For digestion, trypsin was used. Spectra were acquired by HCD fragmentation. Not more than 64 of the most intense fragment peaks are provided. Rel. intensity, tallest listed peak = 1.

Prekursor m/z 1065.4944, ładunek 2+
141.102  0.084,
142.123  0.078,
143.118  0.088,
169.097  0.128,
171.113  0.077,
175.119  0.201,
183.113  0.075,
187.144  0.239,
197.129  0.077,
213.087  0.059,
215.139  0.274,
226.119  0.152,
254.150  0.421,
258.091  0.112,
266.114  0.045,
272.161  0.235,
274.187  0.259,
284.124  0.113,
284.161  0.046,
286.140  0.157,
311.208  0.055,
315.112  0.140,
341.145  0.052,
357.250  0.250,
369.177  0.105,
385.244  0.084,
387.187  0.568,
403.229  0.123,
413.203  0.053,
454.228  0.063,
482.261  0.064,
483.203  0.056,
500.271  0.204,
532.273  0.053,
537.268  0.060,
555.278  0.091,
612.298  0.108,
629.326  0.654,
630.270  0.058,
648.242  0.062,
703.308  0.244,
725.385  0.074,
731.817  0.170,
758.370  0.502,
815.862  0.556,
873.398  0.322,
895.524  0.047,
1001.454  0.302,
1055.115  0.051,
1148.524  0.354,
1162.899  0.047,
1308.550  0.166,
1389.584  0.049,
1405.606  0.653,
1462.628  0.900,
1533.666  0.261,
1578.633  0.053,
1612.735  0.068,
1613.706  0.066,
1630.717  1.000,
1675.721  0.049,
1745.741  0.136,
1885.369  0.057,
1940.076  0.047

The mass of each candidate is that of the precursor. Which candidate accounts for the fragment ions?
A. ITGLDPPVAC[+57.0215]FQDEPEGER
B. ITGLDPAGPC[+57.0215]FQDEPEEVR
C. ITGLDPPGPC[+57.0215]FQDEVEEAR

B

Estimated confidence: 99%
Explained peaks: 1630.717 -> y14 | 1462.628 -> y12 | 629.326 -> y5 | 1405.606 -> y11 | 387.187 -> int. TGLD | 815.862 -> y14(2+) | 758.370 -> y6 | 254.150 -> b3-18 | 1148.524 -> y9 | 873.398 -> y7 | 1001.454 -> y8 | 215.139 -> b2 | 1533.666 -> y13 | 274.187 -> y2 | 357.250 -> a4 | 703.308 -> y11(2+) | 187.144 -> a2 | 272.161 -> b3 | 500.271 -> b5 | 175.119 -> y1 | 731.817 -> y12(2+) | 1308.550 -> y10 | 286.140 -> int. GLD | 226.119 -> int. PAG | 315.112 -> int. GPC[+57.0215] | 1745.741 -> y15 | 169.097 -> int. PA | 403.229 -> y3 | 284.124 -> int. DPA | 258.091 -> int. PC[+57.0215] | 612.298 -> y5-17 | 143.118 -> int. GL-28 | 141.102 -> int. PA-28 | 385.244 -> b4 | 171.113 -> int. GL | 197.129 -> b2-18 | 725.385 -> b8 | 1613.706 -> y14-17 | 482.261 -> b5-18 | 648.242 -> int. PC[+57.0215]FQD | 213.087 -> int. DP | 630.270 -> int. PAGPC[+57.0215]F | 483.203 -> int. PAGPC[+57.0215] | 532.273 -> y4 | 341.145 -> int. DPAG